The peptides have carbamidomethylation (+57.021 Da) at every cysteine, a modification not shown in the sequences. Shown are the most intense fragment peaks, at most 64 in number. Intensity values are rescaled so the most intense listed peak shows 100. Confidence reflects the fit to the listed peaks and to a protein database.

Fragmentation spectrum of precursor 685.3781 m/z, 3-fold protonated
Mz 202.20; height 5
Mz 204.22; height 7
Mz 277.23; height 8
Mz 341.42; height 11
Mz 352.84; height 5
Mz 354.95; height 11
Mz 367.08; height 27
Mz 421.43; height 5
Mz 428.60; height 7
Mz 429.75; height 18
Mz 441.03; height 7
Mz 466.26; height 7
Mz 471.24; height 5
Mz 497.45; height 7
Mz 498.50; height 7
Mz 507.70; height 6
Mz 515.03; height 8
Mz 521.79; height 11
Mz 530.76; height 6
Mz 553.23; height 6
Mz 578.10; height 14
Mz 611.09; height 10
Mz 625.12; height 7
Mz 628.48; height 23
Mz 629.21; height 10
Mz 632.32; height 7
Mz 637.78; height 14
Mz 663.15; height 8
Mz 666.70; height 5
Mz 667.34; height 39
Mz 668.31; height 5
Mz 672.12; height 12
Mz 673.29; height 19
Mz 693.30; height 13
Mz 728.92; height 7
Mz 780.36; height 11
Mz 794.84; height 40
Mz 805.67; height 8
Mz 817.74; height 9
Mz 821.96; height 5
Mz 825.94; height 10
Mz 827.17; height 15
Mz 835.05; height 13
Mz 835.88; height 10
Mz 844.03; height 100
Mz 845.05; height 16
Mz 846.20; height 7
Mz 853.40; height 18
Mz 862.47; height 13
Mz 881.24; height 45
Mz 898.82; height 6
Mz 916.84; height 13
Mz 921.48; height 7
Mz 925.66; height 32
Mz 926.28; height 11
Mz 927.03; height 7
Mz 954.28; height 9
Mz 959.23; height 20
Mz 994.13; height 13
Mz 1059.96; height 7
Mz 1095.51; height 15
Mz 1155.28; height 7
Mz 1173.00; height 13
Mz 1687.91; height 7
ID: NSEITTSILTITSNIVYGK
Match confidence: very high
Not ruled out: none
Modified residues: none
Calculated monoisotopic mass: 2053.0943 Da
Intensity explained: 55%
From protein: Formate acetyltransferase (C8U37_10680, A0A2T5IM95)
Protein's organism: Trichococcus patagoniensis
Order not shown by the fragments: N1-S2, T5-L9, N14-I15
Marked peaks: {"844.03": "b16²⁺", "881.24": "y8", "794.84": "b15²⁺", "925.66": "b17²⁺", "367.08": "y3", "959.23": "b9", "853.40": "y16-H2O²⁺", "1095.51": "y10", "637.78": "b12²⁺", "578.10": "b11-H2O²⁺", "862.47": "y16²⁺", "693.30": "y6", "916.84": "b17-H2O²⁺", "672.12": "b13-H2O²⁺", "780.36": "y7", "521.79": "b10-H2O²⁺", "954.28": "b18²⁺", "805.67": "y15²⁺", "466.26": "y4", "927.03": "y17²⁺", "204.22": "y2", "441.03": "y8²⁺", "1687.91": "b16", "497.45": "y9²⁺", "530.76": "b10²⁺", "471.24": "b9-H2O²⁺"}

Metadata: Sample organism: Trichococcus patagoniensis. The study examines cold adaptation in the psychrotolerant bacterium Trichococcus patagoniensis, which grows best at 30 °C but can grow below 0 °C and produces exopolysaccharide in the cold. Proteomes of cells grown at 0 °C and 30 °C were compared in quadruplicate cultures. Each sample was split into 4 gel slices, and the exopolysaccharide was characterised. The sample: strain: DSM 18806T; material: cells; treatment: growth at 30 °C; extract: French press lysate, in-gel tryptic digest; fraction: gel slice a. The protease here was trypsin. Acquisition: CID on LTQ Orbitrap. Fragment m/z values are accurate only to about 0.5.